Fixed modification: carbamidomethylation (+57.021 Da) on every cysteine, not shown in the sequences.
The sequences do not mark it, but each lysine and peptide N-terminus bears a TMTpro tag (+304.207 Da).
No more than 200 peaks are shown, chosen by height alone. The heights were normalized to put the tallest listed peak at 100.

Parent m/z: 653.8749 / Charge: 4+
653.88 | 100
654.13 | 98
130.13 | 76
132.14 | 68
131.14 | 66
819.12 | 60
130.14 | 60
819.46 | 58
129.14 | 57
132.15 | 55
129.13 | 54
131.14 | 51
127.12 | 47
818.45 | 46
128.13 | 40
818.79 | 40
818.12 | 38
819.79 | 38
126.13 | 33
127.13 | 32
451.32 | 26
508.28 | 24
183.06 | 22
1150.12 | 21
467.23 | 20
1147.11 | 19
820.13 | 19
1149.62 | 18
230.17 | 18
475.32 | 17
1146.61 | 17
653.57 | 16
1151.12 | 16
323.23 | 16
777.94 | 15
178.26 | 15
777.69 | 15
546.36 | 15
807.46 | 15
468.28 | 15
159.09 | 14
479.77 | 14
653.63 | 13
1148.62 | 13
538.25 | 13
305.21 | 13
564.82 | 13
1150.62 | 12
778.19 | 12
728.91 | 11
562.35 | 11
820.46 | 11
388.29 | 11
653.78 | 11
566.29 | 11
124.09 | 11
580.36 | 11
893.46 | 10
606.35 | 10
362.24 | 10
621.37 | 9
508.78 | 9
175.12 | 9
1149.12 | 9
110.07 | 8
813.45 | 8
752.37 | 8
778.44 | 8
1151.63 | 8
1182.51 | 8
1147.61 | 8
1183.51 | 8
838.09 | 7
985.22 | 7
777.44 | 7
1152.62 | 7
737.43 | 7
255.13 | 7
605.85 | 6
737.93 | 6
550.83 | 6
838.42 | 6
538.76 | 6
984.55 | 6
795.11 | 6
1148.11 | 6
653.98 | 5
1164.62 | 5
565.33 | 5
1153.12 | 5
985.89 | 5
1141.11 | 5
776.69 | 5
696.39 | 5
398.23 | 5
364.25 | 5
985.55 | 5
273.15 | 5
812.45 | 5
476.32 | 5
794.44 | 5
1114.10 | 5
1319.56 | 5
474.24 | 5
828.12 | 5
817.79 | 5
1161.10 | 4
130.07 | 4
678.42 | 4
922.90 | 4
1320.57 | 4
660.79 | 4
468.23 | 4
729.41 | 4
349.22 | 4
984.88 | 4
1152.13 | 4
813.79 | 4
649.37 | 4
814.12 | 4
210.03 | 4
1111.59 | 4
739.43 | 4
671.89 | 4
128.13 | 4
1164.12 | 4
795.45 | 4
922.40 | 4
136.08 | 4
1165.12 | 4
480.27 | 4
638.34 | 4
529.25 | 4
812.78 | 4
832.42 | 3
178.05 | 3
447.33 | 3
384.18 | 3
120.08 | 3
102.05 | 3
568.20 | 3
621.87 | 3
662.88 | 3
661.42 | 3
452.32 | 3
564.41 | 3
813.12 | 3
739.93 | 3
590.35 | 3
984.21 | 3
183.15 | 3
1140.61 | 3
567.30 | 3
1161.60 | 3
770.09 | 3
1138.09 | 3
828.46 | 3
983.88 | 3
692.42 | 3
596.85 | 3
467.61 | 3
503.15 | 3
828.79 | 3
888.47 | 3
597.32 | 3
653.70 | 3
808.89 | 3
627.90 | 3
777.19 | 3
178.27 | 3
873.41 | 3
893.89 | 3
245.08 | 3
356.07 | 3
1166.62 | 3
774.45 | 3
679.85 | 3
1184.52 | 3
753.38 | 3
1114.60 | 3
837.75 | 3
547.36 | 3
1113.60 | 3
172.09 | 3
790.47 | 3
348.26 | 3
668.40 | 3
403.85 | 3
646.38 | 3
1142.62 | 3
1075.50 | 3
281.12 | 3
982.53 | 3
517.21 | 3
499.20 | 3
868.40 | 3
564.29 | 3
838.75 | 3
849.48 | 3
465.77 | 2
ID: YEVFRTEEEEKIK
How sure: 90%
Modifications: only the fixed ones
Elemental formula: C100[13C]21H193N21[15N]6O35
Precursor mass error: +1.0 ppm
Explained intensity: 41%
Cleavages seen: 9 of 12
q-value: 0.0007
Peak annotations:
451.32  y1
564.41  y2
627.90  y5^2+
692.42  y6^2+
807.46  y8^2+
468.28  b1
597.32  b2
696.39  b3
679.85  b8^2+
808.89  b10^2+
982.53  b5-NH3
668.40  a3
649.37  parent-H2O^4+
653.88  parent^4+
102.05  E immonium
120.08  F immonium
136.08  Y immonium
305.21  whole tag
126.13  reporter
127.12  reporter
127.13  reporter
128.13  reporter
128.13  reporter
129.13  reporter
129.14  reporter
130.13  reporter
130.14  reporter
131.14  reporter
131.14  reporter
132.14  reporter
132.15  reporter
452.32  y1 iso1
654.13  parent^4+ iso1

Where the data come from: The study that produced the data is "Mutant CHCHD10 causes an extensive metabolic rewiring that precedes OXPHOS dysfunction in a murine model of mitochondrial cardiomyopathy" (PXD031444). Material from Mus musculus was analysed. Proteolysis was carried out with trypsin. The mass spectrometer used was Orbitrap Fusion Lumos, with HCD as the fragmentation method.